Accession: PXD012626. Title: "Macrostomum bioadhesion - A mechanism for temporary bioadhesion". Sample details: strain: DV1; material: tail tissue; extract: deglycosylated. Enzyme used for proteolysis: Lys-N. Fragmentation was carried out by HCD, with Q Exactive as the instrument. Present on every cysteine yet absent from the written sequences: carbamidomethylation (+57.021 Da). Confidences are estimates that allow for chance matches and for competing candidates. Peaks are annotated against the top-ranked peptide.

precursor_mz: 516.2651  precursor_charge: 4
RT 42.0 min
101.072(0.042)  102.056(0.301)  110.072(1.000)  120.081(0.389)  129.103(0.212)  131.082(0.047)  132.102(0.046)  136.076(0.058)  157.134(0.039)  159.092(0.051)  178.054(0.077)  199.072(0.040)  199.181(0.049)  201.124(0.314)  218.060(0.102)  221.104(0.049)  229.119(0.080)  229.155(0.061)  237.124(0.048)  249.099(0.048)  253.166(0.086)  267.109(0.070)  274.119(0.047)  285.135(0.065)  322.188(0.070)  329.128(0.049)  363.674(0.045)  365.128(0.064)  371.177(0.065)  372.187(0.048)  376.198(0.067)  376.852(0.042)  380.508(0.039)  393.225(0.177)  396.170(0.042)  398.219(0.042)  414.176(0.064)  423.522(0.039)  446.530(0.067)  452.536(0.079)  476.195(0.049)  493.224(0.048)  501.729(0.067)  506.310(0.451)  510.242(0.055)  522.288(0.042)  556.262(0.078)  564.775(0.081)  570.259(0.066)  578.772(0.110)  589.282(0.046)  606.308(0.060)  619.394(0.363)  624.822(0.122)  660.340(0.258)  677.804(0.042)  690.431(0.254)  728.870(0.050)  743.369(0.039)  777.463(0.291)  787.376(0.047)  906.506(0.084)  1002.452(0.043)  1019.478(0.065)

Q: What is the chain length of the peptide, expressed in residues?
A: Number of residues: 17.

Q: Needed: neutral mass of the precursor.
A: Applying (m/z − 1.00728) × 4 yields 2061.031 Da.

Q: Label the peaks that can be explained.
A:
110.072: immonium H
506.310: y4
120.081: immonium F
619.394: y5
102.056: immonium E
777.463: y7
660.340: y11++
690.431: y6
393.225: y3
578.772: b9++
218.060: int(GC)
906.506: y8
267.109: int(EH)
501.729: b8-NH3++
376.198: y3-NH3
570.259: b9-NH3++
285.135: int(HF)
1019.478: b8
414.176: int(HFE)
365.128: int(GCF)
606.308: b5
510.242: b8++
728.870: y12++
329.128: b3-NH3
476.195: b4-NH3
237.124: y2
249.099: int(EH-H2O)
372.187: b6++
493.224: b4
589.282: b5-NH3
363.674: b6-NH3++
1002.452: b8-NH3
522.288: y9++
396.170: int(HFE-H2O)
398.219: int(FLH)
677.804: b11-H2O++
743.369: b6

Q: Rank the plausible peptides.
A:
#1 KGCFLHFEHESALIRFA: 99%

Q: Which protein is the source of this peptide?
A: WSC domain-containing protein (BOX15_Mlig011934g1, A0A267DYE1), residues 46 to 62; the same sequence is also encoded elsewhere (other genes: 1).

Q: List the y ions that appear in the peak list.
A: y2, y3, y4, y5, y6, y7, y8, y9, y11 and y12.

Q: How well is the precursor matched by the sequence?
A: Taking 516.2636 as the calculated m/z, the error equals +2.8 ppm.

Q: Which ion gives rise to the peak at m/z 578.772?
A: Ion: b9++. m/z: 578.772. Corresponds to the first 9 residues (KGCFLHFEH), charge 2+.